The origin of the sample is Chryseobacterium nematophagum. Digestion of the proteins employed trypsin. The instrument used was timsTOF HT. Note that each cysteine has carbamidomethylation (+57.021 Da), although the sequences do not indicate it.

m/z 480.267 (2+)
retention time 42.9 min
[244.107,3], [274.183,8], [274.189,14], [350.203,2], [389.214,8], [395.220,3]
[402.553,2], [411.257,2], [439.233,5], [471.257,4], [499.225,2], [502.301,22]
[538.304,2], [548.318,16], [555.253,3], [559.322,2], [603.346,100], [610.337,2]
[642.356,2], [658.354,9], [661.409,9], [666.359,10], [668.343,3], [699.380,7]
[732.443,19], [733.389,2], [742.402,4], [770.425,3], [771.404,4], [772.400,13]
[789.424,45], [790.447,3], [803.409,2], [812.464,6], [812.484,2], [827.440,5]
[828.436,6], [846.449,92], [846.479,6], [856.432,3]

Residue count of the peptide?
Its length is 8 residues.

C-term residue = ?
Arginine (R)

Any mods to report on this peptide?
The answer is no.

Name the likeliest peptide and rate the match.
1) LGWTLDVR, near certain

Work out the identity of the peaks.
{"274.189": "y2+", "389.214": "y3+", "502.301": "y4+", "603.346": "y5+", "789.424": "y6+", "395.220": "y6++", "846.449": "y7+", "771.404": "y6-H2O+", "772.400": "y6-NH3+", "828.436": "y7-H2O+", "668.343": "b6-H2O+", "471.257": "p-H2O++", "244.107": "int GW"}

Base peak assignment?
mz=603.346; ion=y5+; description=the last 5 residues (TLDVR), charge 1+

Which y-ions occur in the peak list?
y2, y3, y4, y5, y6 and y7.

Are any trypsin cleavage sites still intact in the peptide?
Count: 0.